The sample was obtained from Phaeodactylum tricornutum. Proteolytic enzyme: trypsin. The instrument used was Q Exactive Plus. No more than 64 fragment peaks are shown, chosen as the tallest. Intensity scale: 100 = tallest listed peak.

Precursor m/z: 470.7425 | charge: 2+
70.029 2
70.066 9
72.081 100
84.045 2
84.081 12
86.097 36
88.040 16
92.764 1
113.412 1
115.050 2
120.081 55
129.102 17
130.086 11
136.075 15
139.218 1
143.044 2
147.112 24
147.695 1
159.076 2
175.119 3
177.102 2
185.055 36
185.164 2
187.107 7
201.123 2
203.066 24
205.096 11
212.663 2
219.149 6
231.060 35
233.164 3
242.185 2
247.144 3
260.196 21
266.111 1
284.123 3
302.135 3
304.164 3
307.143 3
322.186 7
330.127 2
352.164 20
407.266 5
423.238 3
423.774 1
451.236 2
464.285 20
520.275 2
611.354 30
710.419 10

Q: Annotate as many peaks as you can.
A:
mz,ion
147.112,y1 +K
260.196,y2 +L
407.266,y3 +F
464.285,y4 +G
611.354,y5 +F
710.419,y6 +V
231.060,b2 +DD
330.127,b3 +V
129.102,y1-H2O
130.086,y1-NH3
242.185,y2-H2O
88.040,a1
203.066,a2
302.135,a3
177.102,int FG-CO
205.096,int FG
219.149,int VF-CO
247.144,int VF
304.164,int VFG
352.164,int FGF
451.236,int VFGF
72.081,imm. V
84.081,imm. K-NH3
86.097,imm. L/I
120.081,imm. F

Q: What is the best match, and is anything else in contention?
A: DDVFGFLK
Assignment confidence: 99%

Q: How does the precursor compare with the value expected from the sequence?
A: Calculated m/z 470.7424 implies an error of +0.3 ppm.

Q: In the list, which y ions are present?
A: y1, y2, y3, y4, y5 and y6.